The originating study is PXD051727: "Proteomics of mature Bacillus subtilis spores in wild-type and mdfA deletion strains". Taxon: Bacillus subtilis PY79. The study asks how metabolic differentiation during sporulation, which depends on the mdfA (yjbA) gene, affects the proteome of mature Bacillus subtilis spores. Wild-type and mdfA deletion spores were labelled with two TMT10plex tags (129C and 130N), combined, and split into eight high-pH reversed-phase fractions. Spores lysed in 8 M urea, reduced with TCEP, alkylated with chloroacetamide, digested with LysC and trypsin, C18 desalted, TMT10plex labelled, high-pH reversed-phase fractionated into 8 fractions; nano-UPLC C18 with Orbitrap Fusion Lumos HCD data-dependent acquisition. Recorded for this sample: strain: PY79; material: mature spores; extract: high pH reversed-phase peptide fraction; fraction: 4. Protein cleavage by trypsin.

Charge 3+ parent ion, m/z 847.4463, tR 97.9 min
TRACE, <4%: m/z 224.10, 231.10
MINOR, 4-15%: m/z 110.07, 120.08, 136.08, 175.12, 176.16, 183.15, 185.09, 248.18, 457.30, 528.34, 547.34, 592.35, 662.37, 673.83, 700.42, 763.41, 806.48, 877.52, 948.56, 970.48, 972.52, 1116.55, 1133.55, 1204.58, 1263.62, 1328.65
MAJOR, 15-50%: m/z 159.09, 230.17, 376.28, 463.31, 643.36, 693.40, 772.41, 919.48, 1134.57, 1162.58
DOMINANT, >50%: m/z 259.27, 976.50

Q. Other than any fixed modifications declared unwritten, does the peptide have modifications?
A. Yes, report a TMT 6/10/11-plex tag on the N-terminus and a TMT 6/10/11-plex tag on K20.

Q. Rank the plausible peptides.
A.
#1 (+229.16)-GAVADEFGWTTEVAALTESK(+229.16) | 0.99

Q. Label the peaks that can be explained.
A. 120.08 [imm(F)], 159.09 [imm(W)], 230.17 [tag ion], 231.10 [internal TE], 376.28 [y1], 457.30 [b3], 463.31 [y2], 528.34 [b4], 592.35 [y3], 643.36 [b5], 693.40 [y4], 772.41 [b6], 806.48 [y5], 877.52 [y6], 919.48 [b7], 948.56 [y7], 976.50 [b8], 1134.57 [a9], 1162.58 [b9], 1263.62 [b10]

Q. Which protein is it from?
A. Branched-chain-amino-acid aminotransferase 2 (ilvK, P39576), residues 344 to 363.

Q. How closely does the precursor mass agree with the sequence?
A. Calculated m/z: 847.4477; error: -1.6 ppm.

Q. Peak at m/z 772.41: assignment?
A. The signal at m/z 772.41 is annotated b6: the first 6 residues (GAVADE), charge 1+.